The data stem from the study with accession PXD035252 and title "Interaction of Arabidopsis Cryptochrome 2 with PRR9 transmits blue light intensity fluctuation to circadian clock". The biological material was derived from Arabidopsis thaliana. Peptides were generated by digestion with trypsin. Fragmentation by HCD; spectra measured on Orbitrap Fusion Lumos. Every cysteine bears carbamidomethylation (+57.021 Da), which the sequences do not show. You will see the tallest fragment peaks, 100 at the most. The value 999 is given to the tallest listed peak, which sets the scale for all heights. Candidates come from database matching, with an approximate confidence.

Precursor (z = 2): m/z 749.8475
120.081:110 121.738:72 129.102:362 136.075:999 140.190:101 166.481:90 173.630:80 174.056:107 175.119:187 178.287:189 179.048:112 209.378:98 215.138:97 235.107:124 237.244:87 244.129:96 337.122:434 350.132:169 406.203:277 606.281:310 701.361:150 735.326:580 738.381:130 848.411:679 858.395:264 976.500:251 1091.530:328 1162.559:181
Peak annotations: 175.12 y1 +R, 406.20 y4 +SGS, 606.28 y6 +AE, 735.33 y7 +E, 848.41 y8 +L, 976.50 y9 +K, 1091.53 y10 +D, 1162.56 y11 +A, 174.06 b1 +(+42.01)-M, 337.12 b2 +Y, 235.11 YA internal, 244.13 DK internal, 350.13 YAD internal, 136.08 immonium Y
Likeliest peptide: (+42.01)-MYADKLEAESGSR - 99%
Modifications: acetylation on the N-terminus | Elemental formula: C62H99N17O24S | Theoretical neutral mass: 1497.6770 Da | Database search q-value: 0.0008 | Observed mass: 1497.680 Da